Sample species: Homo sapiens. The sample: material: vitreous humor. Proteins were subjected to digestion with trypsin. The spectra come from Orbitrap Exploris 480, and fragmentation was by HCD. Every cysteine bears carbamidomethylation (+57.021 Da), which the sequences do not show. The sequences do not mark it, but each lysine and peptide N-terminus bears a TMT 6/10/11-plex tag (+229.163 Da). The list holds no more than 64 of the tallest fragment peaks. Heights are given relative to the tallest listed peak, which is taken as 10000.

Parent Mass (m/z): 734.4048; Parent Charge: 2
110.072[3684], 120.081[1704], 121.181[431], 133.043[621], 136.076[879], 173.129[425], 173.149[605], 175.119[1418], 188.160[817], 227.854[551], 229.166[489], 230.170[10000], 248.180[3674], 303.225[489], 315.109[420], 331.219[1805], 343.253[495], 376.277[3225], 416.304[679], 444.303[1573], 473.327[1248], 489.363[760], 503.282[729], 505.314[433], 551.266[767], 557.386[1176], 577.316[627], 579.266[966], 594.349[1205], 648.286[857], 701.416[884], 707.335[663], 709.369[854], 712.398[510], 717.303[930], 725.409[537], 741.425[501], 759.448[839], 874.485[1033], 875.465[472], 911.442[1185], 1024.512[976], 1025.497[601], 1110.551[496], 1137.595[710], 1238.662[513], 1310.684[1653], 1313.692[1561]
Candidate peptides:
  TILSDDW[+31.9898]K | 90%
Mods: dioxidation on W7; Chemical formula: C60[13C]8H108N12[15N]2O21; Calculated mass: 1466.8023 Da; Precursor error: -4.9 ppm; Bonds covered: 6 of 7; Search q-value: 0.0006; Protein: Contactin-1 (CNTN1, Q12860); Species: Homo sapiens; Order not fixed by the main ion series: S4-D5
Marked peaks:
intact tag: 230.170
a1: 303.225
b1: 331.219
y1: 376.277
a2: 416.304
b2: 444.303
b3: 557.386
y2-NH3: 577.316
y2: 594.349
y3: 709.369
p-H2O(2+): 725.409
b5-H2O: 741.425
b5: 759.448
b6: 874.485
y5: 911.442
y6: 1024.512
y7: 1137.595